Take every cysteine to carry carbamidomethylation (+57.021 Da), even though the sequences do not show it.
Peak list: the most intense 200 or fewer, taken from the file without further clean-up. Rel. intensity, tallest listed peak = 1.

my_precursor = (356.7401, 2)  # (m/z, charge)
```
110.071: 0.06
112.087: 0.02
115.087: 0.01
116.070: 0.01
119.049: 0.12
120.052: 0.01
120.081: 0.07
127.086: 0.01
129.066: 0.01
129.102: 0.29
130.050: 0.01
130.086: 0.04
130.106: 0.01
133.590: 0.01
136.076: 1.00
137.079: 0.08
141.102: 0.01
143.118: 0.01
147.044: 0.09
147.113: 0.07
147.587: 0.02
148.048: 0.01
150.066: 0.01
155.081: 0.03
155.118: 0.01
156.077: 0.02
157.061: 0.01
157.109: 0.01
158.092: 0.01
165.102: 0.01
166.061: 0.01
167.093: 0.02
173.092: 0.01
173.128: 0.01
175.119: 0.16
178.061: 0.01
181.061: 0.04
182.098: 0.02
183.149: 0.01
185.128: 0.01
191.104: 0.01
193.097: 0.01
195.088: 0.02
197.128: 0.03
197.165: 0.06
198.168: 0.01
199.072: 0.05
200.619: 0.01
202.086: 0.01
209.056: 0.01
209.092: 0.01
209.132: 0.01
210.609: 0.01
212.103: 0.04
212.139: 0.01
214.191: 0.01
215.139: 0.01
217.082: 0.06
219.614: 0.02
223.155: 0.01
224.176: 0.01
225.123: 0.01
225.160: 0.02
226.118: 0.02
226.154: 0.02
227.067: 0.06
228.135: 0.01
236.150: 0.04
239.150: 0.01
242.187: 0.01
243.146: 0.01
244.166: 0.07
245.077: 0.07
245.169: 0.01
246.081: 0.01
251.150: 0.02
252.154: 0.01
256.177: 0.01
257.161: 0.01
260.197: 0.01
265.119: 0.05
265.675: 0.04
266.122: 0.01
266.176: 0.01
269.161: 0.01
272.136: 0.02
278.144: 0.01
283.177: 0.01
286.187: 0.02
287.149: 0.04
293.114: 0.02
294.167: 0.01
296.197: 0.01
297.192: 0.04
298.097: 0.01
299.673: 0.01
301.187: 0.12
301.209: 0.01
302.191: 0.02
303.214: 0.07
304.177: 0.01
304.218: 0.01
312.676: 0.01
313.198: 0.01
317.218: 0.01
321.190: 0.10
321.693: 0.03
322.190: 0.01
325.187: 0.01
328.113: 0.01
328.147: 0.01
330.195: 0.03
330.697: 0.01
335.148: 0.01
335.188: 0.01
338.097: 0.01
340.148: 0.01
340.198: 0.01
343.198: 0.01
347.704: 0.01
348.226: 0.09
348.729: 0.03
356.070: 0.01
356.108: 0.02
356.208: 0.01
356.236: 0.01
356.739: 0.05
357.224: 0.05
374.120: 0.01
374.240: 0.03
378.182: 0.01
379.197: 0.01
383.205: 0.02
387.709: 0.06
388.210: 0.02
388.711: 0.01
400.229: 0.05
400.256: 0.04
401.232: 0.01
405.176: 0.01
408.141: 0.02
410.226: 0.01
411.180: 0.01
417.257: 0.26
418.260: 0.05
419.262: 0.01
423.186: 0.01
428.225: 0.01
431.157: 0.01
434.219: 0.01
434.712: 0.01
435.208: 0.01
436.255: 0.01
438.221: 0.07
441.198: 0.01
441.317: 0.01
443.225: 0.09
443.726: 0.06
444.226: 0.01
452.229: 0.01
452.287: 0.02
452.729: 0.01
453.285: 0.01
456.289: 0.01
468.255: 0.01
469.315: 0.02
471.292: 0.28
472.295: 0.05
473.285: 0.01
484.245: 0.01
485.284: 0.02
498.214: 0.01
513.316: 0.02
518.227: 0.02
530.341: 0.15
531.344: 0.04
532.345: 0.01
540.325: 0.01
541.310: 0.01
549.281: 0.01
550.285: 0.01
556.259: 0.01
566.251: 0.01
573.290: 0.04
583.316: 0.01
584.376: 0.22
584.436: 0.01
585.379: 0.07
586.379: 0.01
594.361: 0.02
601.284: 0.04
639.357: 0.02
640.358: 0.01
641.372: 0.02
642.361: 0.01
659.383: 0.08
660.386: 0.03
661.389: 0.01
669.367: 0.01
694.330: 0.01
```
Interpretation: KIAVGPK (confidence 99%)
Modified residues: none | Chemical formula: C33H61N9O8 | Monoisotopic mass: 711.4643 Da | Precursor error: +1.9 ppm | Matched intensity: 25% | Cleavages seen: 6 of 6 | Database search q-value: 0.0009 | Protein: Fructose-1,6-bisphosphatase (glpX, A0A857DK55) | Observed mass: 711.466 Da
Identified fragments:
- y(1)-H2O, 129.102
- y(1)-NH3, 130.086
- y(1)-H2O isotope, 130.106
- y(1), 147.113
- a(2), 214.191
- b(2)-H2O, 224.176
- b(2)-NH3, 225.160
- b(5)-H2O 2+, 226.154
- y(5) 2+, 236.150
- b(2), 242.187
- y(2), 244.166
- y(2) isotope, 245.169
- y(3)-H2O, 283.177
- b(3)-NH3, 296.197
- y(3), 301.187
- y(3) isotope, 302.191
- prec-NH3 2+, 348.226
- prec-NH3 2+ isotope, 348.729
- prec 2+, 356.739
- y(4), 400.256
- a(5), 441.317
- b(5)-NH3, 452.287
- b(5), 469.315
- y(5), 471.292
- y(5) isotope, 472.295
- y(6), 584.376
- y(6) isotope, 585.379
- y(6) 2nd isotope, 586.379
Likely interfering peptide: YEDEINKR/3 at m/z 356.18, with y(1) 175.119, b(2) 293.114, y(2) 303.214, b(3) 408.141, y(3) 417.257, y(4) 530.341, y(5) 659.383

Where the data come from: Proteins were proteolysed with trypsin. The instrument was Orbitrap Exploris 480, and the fragmentation method was HCD.